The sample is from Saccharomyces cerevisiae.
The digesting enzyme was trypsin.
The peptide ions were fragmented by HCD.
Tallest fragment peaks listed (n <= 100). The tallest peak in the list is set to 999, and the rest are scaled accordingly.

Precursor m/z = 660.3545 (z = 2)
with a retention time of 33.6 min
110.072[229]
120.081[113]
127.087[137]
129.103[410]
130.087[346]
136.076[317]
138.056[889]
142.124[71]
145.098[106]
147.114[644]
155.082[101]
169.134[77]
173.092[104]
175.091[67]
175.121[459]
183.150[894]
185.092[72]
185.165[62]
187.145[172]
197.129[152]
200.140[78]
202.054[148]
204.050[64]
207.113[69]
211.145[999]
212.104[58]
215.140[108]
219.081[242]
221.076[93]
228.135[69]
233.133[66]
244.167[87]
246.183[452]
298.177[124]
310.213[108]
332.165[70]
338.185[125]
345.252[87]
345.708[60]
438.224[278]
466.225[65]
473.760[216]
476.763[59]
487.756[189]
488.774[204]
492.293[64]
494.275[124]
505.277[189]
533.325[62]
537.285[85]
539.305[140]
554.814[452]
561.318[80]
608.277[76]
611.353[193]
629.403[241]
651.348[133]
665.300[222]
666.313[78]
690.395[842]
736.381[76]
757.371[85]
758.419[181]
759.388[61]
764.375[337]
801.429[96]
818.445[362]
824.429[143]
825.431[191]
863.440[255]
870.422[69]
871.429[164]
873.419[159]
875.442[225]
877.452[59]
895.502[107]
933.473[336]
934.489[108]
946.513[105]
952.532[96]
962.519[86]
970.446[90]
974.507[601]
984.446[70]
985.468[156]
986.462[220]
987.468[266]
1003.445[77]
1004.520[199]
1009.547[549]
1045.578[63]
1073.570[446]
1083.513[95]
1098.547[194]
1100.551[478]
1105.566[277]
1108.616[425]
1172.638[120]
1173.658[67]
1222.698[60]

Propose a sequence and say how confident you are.
LTTADQPTFAVR
Posterior probability: 99%
Close rivals: none

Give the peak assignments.
y1 (175.121), y4 (492.293), y6 (690.395), y7 (818.445), y8 (933.473), y9 (1004.520), y10 (1105.566), b2 (215.140), y7-NH3 (801.429), b2-H2O (197.129), b3-H2O (298.177), a2 (187.145), p-H2O 2+ (651.348), imm(F) (120.081)